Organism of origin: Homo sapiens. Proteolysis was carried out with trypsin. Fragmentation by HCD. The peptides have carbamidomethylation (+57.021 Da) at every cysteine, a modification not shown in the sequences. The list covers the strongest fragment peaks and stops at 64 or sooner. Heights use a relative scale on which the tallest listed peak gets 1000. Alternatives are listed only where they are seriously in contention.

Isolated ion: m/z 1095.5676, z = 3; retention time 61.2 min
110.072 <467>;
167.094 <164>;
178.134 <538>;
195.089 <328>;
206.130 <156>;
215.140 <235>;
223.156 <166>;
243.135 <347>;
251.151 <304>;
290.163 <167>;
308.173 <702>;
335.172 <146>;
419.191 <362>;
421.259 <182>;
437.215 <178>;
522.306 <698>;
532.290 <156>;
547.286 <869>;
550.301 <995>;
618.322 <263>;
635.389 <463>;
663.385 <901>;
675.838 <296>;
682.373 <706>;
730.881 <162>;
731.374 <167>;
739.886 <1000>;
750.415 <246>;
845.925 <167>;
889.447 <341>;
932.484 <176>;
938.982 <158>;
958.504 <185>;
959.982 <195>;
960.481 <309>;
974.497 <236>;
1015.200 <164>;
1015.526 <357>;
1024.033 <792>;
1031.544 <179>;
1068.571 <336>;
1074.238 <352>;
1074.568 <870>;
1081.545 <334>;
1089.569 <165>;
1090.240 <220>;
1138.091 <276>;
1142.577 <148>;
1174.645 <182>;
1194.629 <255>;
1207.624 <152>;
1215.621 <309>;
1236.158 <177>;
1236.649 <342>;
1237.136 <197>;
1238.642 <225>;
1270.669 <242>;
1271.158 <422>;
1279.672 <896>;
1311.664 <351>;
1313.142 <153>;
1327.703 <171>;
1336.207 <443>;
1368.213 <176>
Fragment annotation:
- 110.072: imm(H)
- 167.094: int. GH-CO
- 195.089: int. GH
- 215.140: a2+
- 223.156: int. HL-CO
- 243.135: b2+
- 251.151: int. HL
- 308.173: int. LGH
- 421.259: int. LGHL
- 437.215: int. ELGH
- 522.306: a5+
- 532.290: b5-H2O+
- 547.286: y4+
- 550.301: b5+
- 635.389: a6+
- 663.385: b6+
- 682.373: y11++
- 730.881: y12-H2O++
- 731.374: y12-NH3++
- 739.886: y12++
- 750.415: b7+
- 845.925: y14++
- 889.447: y15++
- 938.982: y16++
- 974.497: y17++
- 1015.526: y18-NH3++
- 1024.033: y18++
- 1074.238: parent-CH4SO+++
- 1074.568: parent-CH4SO+++ isotope
- 1081.545: y19++
- 1089.569: parent-H2O+++
- 1138.091: y20++
- 1174.645: b11-CH4SO+
- 1194.629: y21++
- 1238.642: b11+
- 1279.672: y23-CH4SO++
- 1311.664: y23++
- 1336.207: y24-CH4SO++
- 1368.213: y24++
First choice: LELGHLSM(+15.99)LLDVAVSPDDRFILTADRDEK, 0.99
PTMs: oxidation on M8
Elemental formula: C143H234N38O48S
Precursor mass error: +1.6 ppm
Intensity explained: 73%
From protein: tRNA (guanine-N(7)-)-methyltransferase non-catalytic subunit WDR4 (WDR4, P57081)
Organism: Homo sapiens
Order not shown by the fragments: L1-E2, L3-H5, P16-D17, R19-D25, R26-K29